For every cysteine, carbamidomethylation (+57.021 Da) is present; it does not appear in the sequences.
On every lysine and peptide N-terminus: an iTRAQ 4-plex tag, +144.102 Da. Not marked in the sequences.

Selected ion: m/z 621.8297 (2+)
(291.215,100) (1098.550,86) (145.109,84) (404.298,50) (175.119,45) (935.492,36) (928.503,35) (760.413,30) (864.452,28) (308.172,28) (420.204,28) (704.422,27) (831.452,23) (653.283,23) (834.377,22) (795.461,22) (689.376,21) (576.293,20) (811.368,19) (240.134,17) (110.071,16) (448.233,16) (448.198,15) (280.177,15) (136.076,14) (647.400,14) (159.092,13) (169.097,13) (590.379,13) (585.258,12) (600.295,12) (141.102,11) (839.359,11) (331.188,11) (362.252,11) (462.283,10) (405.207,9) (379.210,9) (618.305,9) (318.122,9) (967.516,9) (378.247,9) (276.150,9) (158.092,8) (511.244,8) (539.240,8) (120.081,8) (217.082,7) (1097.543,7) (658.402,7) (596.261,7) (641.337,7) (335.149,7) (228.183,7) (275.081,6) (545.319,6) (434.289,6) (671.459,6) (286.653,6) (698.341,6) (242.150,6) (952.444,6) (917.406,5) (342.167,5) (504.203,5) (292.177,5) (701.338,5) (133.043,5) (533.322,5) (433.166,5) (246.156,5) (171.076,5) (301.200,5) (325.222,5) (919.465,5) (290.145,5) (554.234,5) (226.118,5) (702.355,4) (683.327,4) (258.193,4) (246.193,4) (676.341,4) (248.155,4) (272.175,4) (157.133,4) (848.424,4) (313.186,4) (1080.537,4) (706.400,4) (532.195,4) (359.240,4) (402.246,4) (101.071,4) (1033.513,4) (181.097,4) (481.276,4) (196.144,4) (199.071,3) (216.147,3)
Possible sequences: {"YACGGWLK": "near certain"}
Chemical formula: C52[13C]6H87N13[15N]2O13S | Precursor mass error: -1.8 ppm | Matched intensity: 40% | Cleavages seen: 7 of 7 | Residues whose order the peaks leave open: none
Ion assignments: {"immonium C(cam)": 133.043, "immonium Y": 136.076, "whole tag": 145.109, "immonium W": 159.092, "int(CGG)": 275.081, "a1": 280.177, "y1": 291.215, "b1": 308.172, "b2": 379.210, "y2": 404.298, "a3": 511.244, "b3": 539.240, "y3": 590.379, "b4": 596.261, "y4": 647.400, "b5": 653.283, "y5": 704.422, "a6": 811.368, "b6": 839.359, "y6": 864.452, "y7": 935.492, "b7": 952.444}

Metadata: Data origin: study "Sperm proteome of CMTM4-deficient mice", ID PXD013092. The biological source of the sample is Mus musculus. Sample details: material: sperm; itraq mix: Cmtm4 knockout and wild type. For digestion, trypsin was used. Mass spectrometer used: Q Exactive.